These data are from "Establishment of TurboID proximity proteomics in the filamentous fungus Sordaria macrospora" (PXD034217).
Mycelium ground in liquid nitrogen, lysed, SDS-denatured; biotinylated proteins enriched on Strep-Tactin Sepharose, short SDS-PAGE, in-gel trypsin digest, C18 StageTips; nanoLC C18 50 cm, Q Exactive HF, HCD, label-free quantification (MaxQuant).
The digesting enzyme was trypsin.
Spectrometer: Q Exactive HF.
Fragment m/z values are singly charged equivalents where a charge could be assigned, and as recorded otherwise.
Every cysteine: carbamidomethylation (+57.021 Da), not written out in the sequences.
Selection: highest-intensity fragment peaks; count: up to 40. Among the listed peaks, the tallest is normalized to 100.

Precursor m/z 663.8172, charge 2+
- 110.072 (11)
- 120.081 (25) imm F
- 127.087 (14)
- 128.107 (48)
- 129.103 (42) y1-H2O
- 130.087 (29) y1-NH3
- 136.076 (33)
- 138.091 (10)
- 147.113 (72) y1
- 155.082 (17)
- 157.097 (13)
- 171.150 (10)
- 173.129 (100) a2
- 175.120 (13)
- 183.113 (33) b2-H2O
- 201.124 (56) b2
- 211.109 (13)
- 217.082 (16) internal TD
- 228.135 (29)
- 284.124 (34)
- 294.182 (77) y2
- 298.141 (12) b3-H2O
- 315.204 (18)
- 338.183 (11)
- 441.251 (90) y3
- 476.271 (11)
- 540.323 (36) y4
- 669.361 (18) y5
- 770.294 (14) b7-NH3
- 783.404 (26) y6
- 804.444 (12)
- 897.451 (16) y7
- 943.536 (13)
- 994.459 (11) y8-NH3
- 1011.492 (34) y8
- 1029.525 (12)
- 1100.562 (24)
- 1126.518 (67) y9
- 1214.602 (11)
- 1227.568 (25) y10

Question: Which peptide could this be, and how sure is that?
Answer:
- VTDNNNEVFFK, 0.99

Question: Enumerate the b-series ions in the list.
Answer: b2.

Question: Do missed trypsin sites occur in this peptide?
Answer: None.

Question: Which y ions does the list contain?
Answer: y1, y2, y3, y4, y5, y6, y7, y8, y9 and y10.